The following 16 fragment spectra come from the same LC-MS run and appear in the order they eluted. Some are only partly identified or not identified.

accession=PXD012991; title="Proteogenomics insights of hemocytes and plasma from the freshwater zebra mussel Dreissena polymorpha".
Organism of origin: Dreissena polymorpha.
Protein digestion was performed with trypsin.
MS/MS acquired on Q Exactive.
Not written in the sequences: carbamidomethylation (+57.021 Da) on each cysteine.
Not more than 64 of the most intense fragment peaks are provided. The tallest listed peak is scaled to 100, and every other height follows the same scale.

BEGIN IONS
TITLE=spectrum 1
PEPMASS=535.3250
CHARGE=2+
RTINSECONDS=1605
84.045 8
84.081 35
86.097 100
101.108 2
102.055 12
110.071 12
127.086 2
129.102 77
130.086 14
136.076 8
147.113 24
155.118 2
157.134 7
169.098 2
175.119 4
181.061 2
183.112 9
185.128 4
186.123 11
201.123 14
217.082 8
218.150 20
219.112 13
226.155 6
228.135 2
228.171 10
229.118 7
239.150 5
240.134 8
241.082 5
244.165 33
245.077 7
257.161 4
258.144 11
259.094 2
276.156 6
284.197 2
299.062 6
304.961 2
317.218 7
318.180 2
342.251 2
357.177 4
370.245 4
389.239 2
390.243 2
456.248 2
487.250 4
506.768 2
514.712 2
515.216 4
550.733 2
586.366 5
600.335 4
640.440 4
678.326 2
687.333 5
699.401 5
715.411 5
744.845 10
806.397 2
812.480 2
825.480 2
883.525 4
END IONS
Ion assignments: immonium K-NH3 = 84.081; immonium L/I = 86.097; immonium K = 101.108; y1-H2O = 129.102; y1-NH3 = 130.086; y1 = 147.113; b2-NH3 = 169.098; b2 = 186.123; b5-H2O²⁺ = 226.155; b3-H2O = 239.150; b3-NH3 = 240.134; y2 = 244.165; b3 = 257.161; internal AIV = 284.197; a4 = 342.251; internal LGAD = 357.177; b4 = 370.245; y5 = 487.250; y6 = 600.335; y7 = 699.401; y8 = 812.480; b9 = 825.480; y9 = 883.525
Top candidate: GKAIVLGADPK as its M+1 isotope
Estimated confidence: firm
Bond coverage: 7 of 10

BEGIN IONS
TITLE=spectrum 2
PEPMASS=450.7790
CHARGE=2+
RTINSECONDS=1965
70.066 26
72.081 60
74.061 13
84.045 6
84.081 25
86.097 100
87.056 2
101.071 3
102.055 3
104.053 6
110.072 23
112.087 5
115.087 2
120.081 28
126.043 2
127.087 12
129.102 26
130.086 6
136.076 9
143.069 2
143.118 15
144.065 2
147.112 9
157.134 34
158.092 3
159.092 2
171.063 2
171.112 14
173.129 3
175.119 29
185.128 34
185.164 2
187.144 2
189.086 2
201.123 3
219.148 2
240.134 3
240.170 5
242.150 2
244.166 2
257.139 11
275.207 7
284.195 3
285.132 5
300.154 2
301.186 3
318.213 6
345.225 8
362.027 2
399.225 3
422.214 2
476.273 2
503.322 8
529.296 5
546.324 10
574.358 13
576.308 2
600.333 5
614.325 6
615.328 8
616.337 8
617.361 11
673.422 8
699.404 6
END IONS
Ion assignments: immonium V = 72.081; immonium E-H2O = 84.045; immonium K-NH3 = 84.081; immonium L/I = 86.097; immonium E = 102.055; y1-H2O = 129.102; y1-NH3 = 130.086; internal AV-CO = 143.118; y1 = 147.112; a2 = 157.134; internal AV = 171.112; b2 = 185.128; internal AVA = 242.150; b3 = 284.195; internal AVE = 300.154; y2-NH3 = 301.186; y2 = 318.213; internal VAVE = 399.225; y4-NH3 = 529.296; y4 = 546.324; y5-NH3 = 600.333; y5 = 617.361; y6-NH3 = 699.404
Top candidate: LAVAVEK(carb)K
Estimated confidence: good
Bond coverage: 5 of 7

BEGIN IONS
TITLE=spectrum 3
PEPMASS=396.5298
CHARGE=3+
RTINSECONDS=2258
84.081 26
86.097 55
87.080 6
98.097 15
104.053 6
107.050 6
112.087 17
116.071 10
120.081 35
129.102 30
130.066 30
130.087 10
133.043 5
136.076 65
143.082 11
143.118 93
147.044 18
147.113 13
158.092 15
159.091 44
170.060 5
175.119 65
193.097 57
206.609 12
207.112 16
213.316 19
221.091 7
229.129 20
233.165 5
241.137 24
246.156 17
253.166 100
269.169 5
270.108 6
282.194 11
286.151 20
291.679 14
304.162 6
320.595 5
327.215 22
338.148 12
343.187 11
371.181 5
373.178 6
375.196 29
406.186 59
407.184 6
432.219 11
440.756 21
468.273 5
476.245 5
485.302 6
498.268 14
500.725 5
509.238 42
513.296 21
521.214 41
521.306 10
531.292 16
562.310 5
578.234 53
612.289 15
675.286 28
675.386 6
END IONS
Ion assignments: immonium L/I = 86.097; immonium R-NH3 = 112.087; immonium C(cam) = 133.043; a2 = 143.118; y1-NH3 = 158.092; immonium W = 159.091; y1 = 175.119; y2-NH3 = 229.129; y2 = 246.156; internal PGD = 270.108; b3 = 327.215; y6²⁺ = 338.148; internal RW = 343.187; y3 = 406.186; a4 = 485.302; y8-NH3²⁺ = 500.725; y8²⁺ = 509.238; b4 = 513.296; y4 = 521.214; y5 = 578.234; y6 = 675.286
Top candidate: GLRWPGDCAR
Estimated confidence: firm
Bond coverage: 8 of 9

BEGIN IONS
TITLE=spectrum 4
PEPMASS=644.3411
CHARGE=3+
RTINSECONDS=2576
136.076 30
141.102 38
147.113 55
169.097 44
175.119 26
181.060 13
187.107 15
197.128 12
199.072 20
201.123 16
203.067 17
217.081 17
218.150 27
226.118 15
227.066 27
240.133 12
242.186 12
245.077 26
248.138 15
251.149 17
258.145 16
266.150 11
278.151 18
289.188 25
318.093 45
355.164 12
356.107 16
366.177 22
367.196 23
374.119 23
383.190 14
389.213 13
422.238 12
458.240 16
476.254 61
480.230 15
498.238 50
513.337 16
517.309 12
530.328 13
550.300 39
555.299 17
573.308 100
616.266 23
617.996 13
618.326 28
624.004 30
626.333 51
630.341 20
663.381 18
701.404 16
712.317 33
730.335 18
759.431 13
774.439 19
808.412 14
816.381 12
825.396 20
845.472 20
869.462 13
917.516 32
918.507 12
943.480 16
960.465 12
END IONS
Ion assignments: y1 = 147.113; b4²⁺ = 240.133; b2 = 251.149; b3 = 366.177; y5 = 513.337; b5 = 550.300; b6 = 663.381; y8 = 774.439
Top candidate: LHDIAIQSEM(ox)SSSPVAVK as its M+3 isotope
Estimated confidence: tentative

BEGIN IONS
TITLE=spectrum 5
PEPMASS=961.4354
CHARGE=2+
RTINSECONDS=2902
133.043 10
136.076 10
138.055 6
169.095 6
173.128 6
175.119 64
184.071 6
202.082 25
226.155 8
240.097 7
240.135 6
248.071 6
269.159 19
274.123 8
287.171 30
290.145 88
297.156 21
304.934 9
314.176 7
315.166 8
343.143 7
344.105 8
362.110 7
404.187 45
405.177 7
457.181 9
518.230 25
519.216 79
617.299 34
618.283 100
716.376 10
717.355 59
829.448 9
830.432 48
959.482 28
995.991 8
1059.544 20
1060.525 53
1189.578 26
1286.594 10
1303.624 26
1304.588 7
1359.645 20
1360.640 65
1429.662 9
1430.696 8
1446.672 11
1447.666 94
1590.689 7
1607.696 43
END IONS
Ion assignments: immonium C(cam) = 133.043; y1 = 175.119; b3-H2O = 184.071; b3 = 202.082; internal CS = 248.071; internal LC = 274.123; a4 = 287.171; y2 = 290.145; b4-H2O = 297.156; b4 = 315.166; y3 = 405.177; b5-H2O = 457.181; y4 = 519.216; y5 = 618.283; y6 = 717.355; y7 = 830.432; y8 = 959.482; y9 = 1060.525; y10 = 1189.578; y11 = 1303.624; b13 = 1304.588; y12 = 1360.640; y13-H2O = 1429.662; y13 = 1447.666; y14-NH3 = 1590.689; y14 = 1607.696
Top candidate: GGSLCSGNETELVVNN(deam)DR
Estimated confidence: fair
Competing matches: GGSLCSGNETELVVN(deam)NDR (speculative)
Localization is not certain.

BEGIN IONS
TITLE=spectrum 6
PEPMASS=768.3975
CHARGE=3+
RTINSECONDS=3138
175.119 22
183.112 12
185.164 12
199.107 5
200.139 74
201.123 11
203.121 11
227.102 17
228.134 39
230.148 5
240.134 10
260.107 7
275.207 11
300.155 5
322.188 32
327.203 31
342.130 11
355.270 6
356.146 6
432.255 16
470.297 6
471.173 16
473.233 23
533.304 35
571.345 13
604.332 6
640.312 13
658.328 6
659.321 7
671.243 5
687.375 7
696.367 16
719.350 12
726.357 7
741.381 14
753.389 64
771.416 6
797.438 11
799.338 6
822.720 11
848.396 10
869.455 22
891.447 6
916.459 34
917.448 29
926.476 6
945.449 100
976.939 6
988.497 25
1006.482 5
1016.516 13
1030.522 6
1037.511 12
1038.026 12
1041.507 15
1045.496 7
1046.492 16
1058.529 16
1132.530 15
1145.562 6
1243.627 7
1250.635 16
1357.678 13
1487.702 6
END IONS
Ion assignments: a2 = 200.139; b2 = 228.134; y2 = 275.207; internal EGL = 300.155; b3 = 327.203; internal PED = 342.130; internal PEDE = 471.173; y8²⁺ = 473.233; y5 = 604.332; y6 = 719.350; b7-H2O = 797.438; y7 = 848.396; b8-H2O = 926.476; y8 = 945.449; y18²⁺ = 1037.511; y9-NH3 = 1041.507; y9 = 1058.529; b11 = 1243.627; y12 = 1357.678
Top candidate: NLVCVTKEGLELPEDEAEKK as its M+2 isotope
Estimated confidence: good
Bond coverage: 9 of 19

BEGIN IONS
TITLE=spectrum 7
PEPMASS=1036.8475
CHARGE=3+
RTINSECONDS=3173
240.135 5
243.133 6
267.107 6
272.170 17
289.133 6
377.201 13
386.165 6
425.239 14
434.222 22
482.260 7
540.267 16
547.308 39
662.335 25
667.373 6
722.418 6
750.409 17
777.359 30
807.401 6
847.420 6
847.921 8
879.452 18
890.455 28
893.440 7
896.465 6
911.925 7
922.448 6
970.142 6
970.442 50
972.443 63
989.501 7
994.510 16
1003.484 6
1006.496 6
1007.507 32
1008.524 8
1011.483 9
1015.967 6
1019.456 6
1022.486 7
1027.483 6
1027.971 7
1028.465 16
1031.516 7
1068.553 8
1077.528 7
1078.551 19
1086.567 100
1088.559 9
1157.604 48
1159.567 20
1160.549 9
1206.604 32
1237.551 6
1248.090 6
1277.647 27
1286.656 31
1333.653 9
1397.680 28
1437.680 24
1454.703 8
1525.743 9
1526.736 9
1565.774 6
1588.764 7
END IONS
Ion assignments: internal IE = 243.133; internal HE = 267.107; internal CK = 289.133; y3 = 377.201; internal QQE = 386.165; b4-H2O = 425.239; y4 = 434.222; b5-H2O = 482.260; internal PVIDD = 540.267; y5 = 547.308; y6 = 662.335; a7 = 722.418; b7 = 750.409; y7 = 777.359; b15²⁺ = 847.420; b15²⁺ isotope = 847.921; b8 = 879.452; y8 = 890.455; y9 = 989.501; y18-H2O²⁺ = 1006.496; b9 = 1007.507; b18²⁺ = 1011.483; y10-H2O = 1068.553; b10 = 1078.551; y10 = 1086.567; y11 = 1157.604; b11 = 1206.604; y22²⁺ = 1248.090; b12 = 1277.647; y12 = 1286.656; y25²⁺ = 1397.680; b13 = 1437.680; y14-NH3 = 1525.743; y14-NH3 isotope = 1526.736; b14 = 1565.774
Top candidate: TVIEGLHEQAQACKQQEAPVIDDLGTEK as its M+1 isotope
Estimated confidence: good
Bond coverage: 21 of 27

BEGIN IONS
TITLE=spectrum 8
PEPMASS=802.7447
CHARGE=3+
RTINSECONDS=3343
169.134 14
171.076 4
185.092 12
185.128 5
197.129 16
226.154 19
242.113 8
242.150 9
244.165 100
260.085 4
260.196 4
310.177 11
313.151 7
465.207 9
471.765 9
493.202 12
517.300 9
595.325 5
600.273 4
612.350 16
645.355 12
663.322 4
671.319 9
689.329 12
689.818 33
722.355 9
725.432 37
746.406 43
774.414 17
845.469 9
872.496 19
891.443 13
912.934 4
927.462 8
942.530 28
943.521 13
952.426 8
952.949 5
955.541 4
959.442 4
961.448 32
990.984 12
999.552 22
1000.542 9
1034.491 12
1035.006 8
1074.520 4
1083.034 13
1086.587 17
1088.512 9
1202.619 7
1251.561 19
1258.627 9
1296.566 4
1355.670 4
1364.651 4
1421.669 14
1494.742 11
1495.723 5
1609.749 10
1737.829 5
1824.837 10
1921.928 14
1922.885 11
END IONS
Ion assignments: internal SGP = 242.113; y2 = 260.196; y8²⁺ = 471.765; y4 = 517.300; b6-NH3 = 595.325; b6 = 612.350; y5 = 645.355; b7 = 725.432; y6 = 746.406; y7 = 845.469; b8 = 872.496; y8 = 942.530; b9-H2O = 955.541; y9 = 999.552; y10 = 1086.587; y12 = 1258.627
Top candidate: KANNLAIFTSSGDSGPVTQEQLK as its M+1 isotope
Estimated confidence: good
Bond coverage: 12 of 22

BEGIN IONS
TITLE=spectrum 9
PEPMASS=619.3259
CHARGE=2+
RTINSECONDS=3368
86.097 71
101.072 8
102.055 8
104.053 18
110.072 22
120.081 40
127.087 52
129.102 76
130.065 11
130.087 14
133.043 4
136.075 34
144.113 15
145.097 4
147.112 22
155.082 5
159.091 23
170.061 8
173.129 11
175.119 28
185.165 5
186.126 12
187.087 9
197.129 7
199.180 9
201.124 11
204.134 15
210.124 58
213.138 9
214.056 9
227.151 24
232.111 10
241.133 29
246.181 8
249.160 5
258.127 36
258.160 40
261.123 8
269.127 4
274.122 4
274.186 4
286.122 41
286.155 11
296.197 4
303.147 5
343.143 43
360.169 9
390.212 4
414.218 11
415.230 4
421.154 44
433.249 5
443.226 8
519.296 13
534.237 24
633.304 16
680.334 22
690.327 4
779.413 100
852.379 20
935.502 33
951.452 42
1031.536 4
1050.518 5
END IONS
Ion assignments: immonium L/I = 86.097; immonium M = 104.053; y1-H2O = 129.102; y1-NH3 = 130.087; immonium C(cam) = 133.043; immonium Y = 136.075; a1 = 144.113; y1 = 147.112; y2 = 246.181; b2-NH3 = 286.122; b2 = 303.147; b3-NH3 = 343.143; b3 = 360.169; y6²⁺ = 390.212; internal PYC = 421.154; y4 = 519.296; internal PYCI = 534.237; internal PYCIV = 633.304; y6 = 779.413; y8 = 935.502
Top candidate: K(carb)MGVPYCIVK
Estimated confidence: good
Bond coverage: 6 of 9

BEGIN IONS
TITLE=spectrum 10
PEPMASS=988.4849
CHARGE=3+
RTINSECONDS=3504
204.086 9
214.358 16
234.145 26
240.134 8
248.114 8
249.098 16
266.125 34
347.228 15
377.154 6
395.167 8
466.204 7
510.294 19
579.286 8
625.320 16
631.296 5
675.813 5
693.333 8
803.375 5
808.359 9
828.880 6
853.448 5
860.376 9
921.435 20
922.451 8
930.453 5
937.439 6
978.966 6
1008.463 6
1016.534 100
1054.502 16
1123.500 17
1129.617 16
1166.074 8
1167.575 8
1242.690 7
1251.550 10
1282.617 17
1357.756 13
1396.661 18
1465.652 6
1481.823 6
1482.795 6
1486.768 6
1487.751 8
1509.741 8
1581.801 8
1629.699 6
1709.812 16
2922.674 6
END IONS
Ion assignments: b3 = 240.134; b6 = 631.296; b16²⁺ = 860.376; b9-CH4SO = 930.453; y9 = 1016.534; y10 = 1129.617; y21²⁺ = 1166.074; y11 = 1242.690; y13 = 1486.768
Top candidate: APAMLM(ox)PHESTVGHEDILPSNEIITSR as its M+2 isotope
Estimated confidence: tentative
Competing matches: APAM(ox)LMPHESTVGHEDILPSNEIITSR as its M+2 isotope (speculative)
Localization is not certain.

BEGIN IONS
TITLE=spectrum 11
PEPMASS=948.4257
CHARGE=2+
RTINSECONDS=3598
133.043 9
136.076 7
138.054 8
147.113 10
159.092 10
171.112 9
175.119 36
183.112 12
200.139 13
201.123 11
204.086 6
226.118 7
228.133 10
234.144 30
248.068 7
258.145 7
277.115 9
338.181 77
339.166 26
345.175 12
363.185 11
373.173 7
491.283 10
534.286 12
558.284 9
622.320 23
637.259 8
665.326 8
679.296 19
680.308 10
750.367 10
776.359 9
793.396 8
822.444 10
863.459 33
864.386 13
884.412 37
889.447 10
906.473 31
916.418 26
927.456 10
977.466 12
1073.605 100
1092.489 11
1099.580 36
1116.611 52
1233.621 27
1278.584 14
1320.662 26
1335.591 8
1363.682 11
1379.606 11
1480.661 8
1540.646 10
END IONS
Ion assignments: immonium C(cam) = 133.043; immonium Y = 136.076; immonium W = 159.092; y1 = 175.119; a2 = 200.139; b2 = 228.133; y2 = 338.181; b3-NH3 = 339.166; y5 = 679.296; y7 = 864.386; y8 = 977.466; y9 = 1092.489; y10 = 1278.584; y11 = 1379.606; b13-NH3 = 1540.646
Top candidate: QVQCTWDINAPEDYR as its M+1 isotope
Estimated confidence: firm
Bond coverage: 9 of 14

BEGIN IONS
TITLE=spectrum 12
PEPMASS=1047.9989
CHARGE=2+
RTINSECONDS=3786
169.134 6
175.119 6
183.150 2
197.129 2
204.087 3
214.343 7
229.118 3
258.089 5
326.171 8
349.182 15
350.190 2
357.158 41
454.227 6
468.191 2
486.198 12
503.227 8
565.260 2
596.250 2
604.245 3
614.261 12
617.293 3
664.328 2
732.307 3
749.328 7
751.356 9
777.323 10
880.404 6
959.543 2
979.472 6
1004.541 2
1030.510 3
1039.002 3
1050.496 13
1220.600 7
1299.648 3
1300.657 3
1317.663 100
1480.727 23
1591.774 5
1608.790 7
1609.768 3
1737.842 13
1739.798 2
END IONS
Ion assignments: internal PV-CO = 169.134; y1 = 175.119; internal PV = 197.129; internal VE = 229.118; b2 = 258.089; internal PVE = 326.171; y3 = 349.182; b3 = 357.158; internal PVEQ = 454.227; b4-H2O = 468.191; b4 = 486.198; y5 = 565.260; b5-H2O = 596.250; b5 = 614.261; internal PVEQY = 617.293; y6 = 664.328; a6 = 749.328; y7 = 751.356; b6 = 777.323; y8 = 880.404; y9 = 979.472; y10 = 1050.496; y12 = 1220.600; y13-H2O = 1299.648; y13-NH3 = 1300.657; y13 = 1317.663; y14 = 1480.727; y15-NH3 = 1591.774; y15 = 1608.790; y16 = 1737.842
Top candidate: CPVEQYPGIAVESVTDSSR as its M+1 isotope
Estimated confidence: firm
Bond coverage: 14 of 18

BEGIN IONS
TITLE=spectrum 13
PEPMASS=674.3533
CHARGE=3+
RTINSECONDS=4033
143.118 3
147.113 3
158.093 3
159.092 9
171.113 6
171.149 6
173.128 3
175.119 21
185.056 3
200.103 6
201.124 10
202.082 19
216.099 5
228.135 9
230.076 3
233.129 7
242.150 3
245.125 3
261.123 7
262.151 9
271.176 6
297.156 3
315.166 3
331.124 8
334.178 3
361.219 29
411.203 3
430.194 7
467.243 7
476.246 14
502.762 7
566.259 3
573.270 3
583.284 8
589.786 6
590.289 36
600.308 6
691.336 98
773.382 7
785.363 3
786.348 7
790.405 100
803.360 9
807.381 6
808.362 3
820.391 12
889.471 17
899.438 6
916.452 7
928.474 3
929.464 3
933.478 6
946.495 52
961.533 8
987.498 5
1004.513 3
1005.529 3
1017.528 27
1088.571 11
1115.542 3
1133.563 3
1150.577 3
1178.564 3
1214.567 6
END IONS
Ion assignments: internal GL-CO = 143.118; y1-NH3 = 158.093; internal GL = 171.113; internal VT-CO = 173.128; y1 = 175.119; b2-NH3 = 185.056; internal AAG = 200.103; internal VT = 201.124; b2 = 202.082; internal TN = 216.099; internal NL = 228.135; internal ND = 230.076; internal GLA = 242.150; y2-NH3 = 245.125; y2 = 262.151; b3-H2O = 297.156; b3 = 315.166; internal TND = 331.124; internal YGL = 334.178; y3 = 361.219; b4-H2O = 411.203; internal VTND = 430.194; b8²⁺ = 467.243; y4 = 476.246; b9²⁺ = 502.762; b5-NH3 = 583.284; y5 = 590.289; b5 = 600.308; y6 = 691.336; y7-NH3 = 773.382; y7 = 790.405; b7-NH3 = 803.360; b7 = 820.391; y8 = 889.471; b8-NH3 = 916.452; y9-NH3 = 929.464; b8 = 933.478; y9 = 946.495; b9 = 1004.513; y10 = 1017.528; y11 = 1088.571; b11-NH3 = 1115.542
Top candidate: SNLNK(carb)YGLAAGVVTNDVSR
Estimated confidence: good
Bond coverage: 15 of 18

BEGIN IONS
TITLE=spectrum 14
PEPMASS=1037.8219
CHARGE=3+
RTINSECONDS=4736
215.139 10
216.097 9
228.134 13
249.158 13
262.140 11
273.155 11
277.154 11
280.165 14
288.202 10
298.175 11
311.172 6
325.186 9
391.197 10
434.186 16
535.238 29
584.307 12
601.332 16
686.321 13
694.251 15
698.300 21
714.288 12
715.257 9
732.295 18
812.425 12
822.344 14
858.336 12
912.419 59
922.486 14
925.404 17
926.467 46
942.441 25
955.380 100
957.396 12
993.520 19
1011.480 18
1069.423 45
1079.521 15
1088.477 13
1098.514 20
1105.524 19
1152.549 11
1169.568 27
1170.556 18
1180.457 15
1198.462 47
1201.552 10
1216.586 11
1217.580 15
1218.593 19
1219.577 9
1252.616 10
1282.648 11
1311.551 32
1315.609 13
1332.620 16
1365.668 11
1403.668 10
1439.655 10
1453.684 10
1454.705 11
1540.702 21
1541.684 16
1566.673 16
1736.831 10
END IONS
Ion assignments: b7 = 812.425; y8 = 922.486; b8 = 926.467; y9 = 993.520; b10 = 1152.549; y11 = 1252.616; b13 = 1453.684
Top candidate: LRNDLEANPESVDFEEMQAYDVADLVK as its M+1 isotope
Estimated confidence: good
Bond coverage: 7 of 26

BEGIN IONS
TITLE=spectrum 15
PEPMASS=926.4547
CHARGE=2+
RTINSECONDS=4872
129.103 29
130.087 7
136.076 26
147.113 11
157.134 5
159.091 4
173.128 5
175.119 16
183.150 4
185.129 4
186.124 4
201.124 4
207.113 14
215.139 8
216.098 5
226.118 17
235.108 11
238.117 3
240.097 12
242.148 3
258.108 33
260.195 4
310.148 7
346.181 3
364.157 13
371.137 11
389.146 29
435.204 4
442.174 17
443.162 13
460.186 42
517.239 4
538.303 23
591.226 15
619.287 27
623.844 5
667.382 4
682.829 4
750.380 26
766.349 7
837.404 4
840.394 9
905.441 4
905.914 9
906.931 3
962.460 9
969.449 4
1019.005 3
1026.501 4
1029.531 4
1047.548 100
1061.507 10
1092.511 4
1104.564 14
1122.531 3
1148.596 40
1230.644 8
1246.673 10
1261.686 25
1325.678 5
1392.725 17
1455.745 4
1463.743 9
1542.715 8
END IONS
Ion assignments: immonium Y = 136.076; internal SI-CO = 173.128; y1 = 175.119; internal SI = 201.124; internal LT = 215.139; b2-H2O = 240.097; b2 = 258.108; internal MLT = 346.181; b3-H2O = 371.137; b3 = 389.146; b4-H2O = 442.174; b4-NH3 = 443.162; b4 = 460.186; y4 = 538.303; b5 = 591.226; y6 = 750.380; y9-H2O = 1029.531; y9 = 1047.548; y10 = 1148.596; y11 = 1261.686; y12 = 1392.725; y13 = 1463.743
Top candidate: (ac)-TNMAMLTPSIPDYTVR
Estimated confidence: good
Bond coverage: 9 of 15

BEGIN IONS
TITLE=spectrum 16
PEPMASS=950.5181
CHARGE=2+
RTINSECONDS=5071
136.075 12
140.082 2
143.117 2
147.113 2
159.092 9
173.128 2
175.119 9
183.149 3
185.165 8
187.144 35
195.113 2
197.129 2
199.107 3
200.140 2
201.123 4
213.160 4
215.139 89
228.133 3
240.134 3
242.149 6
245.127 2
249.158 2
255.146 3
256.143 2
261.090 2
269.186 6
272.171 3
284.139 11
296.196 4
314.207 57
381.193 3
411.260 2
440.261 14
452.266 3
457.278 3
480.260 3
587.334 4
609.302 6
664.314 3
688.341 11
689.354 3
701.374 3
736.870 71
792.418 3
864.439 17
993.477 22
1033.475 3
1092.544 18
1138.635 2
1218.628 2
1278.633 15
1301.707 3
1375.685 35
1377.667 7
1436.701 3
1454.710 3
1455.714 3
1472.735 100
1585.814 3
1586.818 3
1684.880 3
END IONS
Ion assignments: immonium Y = 136.075; immonium W = 159.092; y1 = 175.119; internal LV-CO = 185.165; a2 = 187.144; internal PP = 195.113; b2-H2O = 197.129; internal LV = 213.160; b2 = 215.139; internal FP = 245.127; y2-NH3 = 255.146; internal PW-CO = 256.143; y2 = 272.171; internal PW = 284.139; b3-H2O = 296.196; b3 = 314.207; internal PPW = 381.193; y4 = 440.261; internal PPWV = 480.260; y5 = 587.334; internal PPWVE = 609.302; y11²⁺ = 688.341; y6 = 701.374; y12²⁺ = 736.870; y7 = 864.439; y8 = 993.477; y9 = 1092.544; y10 = 1278.633; y11 = 1375.685; y12-H2O = 1454.710; y12-NH3 = 1455.714; y12 = 1472.735; y13 = 1585.814; y13 isotope = 1586.818; y14 = 1684.880
Top candidate: TLVLPPWVEYNFPAPR as its M+1 isotope
Estimated confidence: firm
Bond coverage: 13 of 15